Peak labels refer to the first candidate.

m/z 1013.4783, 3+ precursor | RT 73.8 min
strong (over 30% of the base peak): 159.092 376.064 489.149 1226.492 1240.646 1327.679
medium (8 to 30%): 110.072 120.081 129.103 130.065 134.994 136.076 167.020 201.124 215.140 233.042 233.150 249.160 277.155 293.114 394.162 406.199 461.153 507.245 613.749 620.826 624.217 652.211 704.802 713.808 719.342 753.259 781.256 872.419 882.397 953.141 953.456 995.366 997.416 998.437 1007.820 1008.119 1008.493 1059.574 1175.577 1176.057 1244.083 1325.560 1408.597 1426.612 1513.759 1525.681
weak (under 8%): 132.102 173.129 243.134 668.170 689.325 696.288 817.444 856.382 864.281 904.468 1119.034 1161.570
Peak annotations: {"689.325": "y5+", "1240.646": "y10+", "620.826": "y10++", "1327.679": "y11+", "1513.759": "y12+", "882.397": "b6+", "997.416": "b7+", "1226.492": "b9+", "613.749": "b9++", "1325.560": "b10+", "1426.612": "b11+", "713.808": "b11++", "1525.681": "b12+", "856.382": "b13++", "1244.083": "b20++", "293.114": "y2-H2O+", "406.199": "y3-H2O+", "1408.597": "b11-H2O+", "704.802": "b11-H2O++", "173.129": "internal VT-CO", "201.124": "internal VT", "215.140": "internal IE-CO", "243.134": "internal IE", "110.072": "immonium H", "120.081": "immonium F", "136.076": "immonium Y", "159.092": "immonium W"}
Peptide candidates:
1) [Acetyl]-MFRNQYDNDVTVWSPQGRIHQIEY (confidence 99%)
Formula: C135H196N38O41S
Monoisotopic mass: 3037.4141 Da
Precursor error: -0.3 ppm
Matched intensity: 46%
Bonds covered: 10 of 23
Source protein: Proteasome subunit alpha type-1 (PSMA1, P25786)
Location: 1-24
Species: Homo sapiens
Precursor neutral mass: 3037.413 Da

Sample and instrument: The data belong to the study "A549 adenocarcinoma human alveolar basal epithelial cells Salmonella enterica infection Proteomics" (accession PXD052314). The study covers Escherichia coli and Homo sapiens. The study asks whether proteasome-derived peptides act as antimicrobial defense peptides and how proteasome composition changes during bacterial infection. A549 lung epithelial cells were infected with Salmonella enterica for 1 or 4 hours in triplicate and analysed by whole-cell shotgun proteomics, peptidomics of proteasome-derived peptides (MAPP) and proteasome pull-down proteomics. Experimental condition: strain: A549; material: cells. Undigested sample; no protease applied. Acquisition: HCD on Orbitrap Exploris 480.